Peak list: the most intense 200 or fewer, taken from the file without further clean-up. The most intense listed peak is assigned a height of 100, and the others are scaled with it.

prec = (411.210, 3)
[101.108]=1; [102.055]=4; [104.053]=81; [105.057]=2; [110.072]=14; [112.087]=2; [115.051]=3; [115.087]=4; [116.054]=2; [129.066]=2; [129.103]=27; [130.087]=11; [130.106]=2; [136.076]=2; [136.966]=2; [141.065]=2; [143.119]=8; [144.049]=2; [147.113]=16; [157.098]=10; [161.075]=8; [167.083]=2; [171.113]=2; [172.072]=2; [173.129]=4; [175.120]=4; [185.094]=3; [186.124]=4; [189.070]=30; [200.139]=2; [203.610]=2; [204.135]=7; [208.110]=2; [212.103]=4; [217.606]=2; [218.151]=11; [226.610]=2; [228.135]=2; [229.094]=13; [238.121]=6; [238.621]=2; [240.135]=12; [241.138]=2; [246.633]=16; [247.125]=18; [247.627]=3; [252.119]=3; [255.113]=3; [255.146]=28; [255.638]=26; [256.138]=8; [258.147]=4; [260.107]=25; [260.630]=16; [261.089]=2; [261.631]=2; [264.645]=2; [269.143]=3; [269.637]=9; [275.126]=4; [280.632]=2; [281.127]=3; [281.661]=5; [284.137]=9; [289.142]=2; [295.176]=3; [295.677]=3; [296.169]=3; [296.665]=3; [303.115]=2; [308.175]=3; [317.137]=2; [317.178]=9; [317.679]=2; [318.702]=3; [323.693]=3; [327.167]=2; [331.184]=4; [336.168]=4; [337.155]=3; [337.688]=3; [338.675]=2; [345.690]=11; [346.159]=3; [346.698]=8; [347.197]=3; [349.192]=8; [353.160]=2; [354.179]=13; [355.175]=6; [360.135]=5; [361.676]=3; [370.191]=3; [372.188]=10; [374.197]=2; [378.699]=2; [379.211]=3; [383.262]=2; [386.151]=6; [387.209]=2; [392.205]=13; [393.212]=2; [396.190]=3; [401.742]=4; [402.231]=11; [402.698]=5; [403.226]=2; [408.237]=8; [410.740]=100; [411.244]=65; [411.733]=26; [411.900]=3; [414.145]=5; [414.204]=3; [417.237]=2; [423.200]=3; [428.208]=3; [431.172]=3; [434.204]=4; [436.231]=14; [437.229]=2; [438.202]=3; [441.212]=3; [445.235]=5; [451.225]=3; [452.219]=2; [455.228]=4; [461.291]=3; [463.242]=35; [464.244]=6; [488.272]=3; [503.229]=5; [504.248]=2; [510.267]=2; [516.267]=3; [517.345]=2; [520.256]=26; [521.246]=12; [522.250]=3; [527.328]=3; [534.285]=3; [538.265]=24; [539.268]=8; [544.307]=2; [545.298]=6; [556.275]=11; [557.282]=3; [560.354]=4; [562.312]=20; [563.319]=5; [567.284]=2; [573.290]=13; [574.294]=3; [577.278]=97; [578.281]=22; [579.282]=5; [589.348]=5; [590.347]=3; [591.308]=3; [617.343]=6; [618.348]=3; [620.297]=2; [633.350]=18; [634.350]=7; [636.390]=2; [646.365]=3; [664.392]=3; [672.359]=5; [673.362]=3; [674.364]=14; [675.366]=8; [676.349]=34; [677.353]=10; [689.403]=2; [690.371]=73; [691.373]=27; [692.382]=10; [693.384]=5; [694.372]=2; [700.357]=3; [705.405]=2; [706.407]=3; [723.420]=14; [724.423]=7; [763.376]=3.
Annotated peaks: 147.113 y1 +K, 218.151 y2 +A, 349.192 y3 +M, 463.242 y4 +N, 520.256 y5 +G, 260.630 y5^2+, 577.278 y6 +G, 289.142 y6^2+, 676.349 y7 +V, 338.675 y7^2+, 763.376 y8 +S, 258.147 b2 +EK, 372.188 b3 +N, 556.275 b5 +PS, 129.103 y1-H2O, 130.087 y1-NH3, 200.139 y2-H2O, 331.184 y3-H2O, 503.229 y5-NH3, 252.119 y5-NH3^2+, 280.632 y6-NH3^2+, 240.135 b2-H2O, 354.179 b3-H2O, 451.225 b4-H2O, 452.219 b4-NH3, 226.610 b4-NH3^2+, 538.265 b5-H2O, 269.637 b5-H2O^2+, 102.055 a1, 229.094 internal GGN, 303.115 internal GNM, 360.135 internal GGNM, 101.108 imm. K, 104.053 imm. M, 105.057 imm. M 13C, 130.106 y1-H2O 13C, 241.138 b2-H2O 13C, 464.244 y4 13C, 539.268 b5-H2O 13C, 557.282 b5 13C, 578.281 y6 13C, 579.282 y6 13C2, 677.353 y7 13C
What it could be:
  EKNPSVGGNMAK (very high)
Modifications: none
Chemical formula: C50H86N16O18S
Intensity explained: 35%
Backbone bonds with an ion: 10 of 11
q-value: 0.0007
Neutral mass: 1230.608 Da
Peptide ends: one end was not made by the enzyme
Residues whose order the peaks leave open: E1-K2

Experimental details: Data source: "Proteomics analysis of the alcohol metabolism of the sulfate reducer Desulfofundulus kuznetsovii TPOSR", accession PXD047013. This sample is of Desulfofundulus sp. TPOSR origin. Proteins were digested with trypsin. Instrument and fragmentation method: Orbitrap Exploris 480, HCD.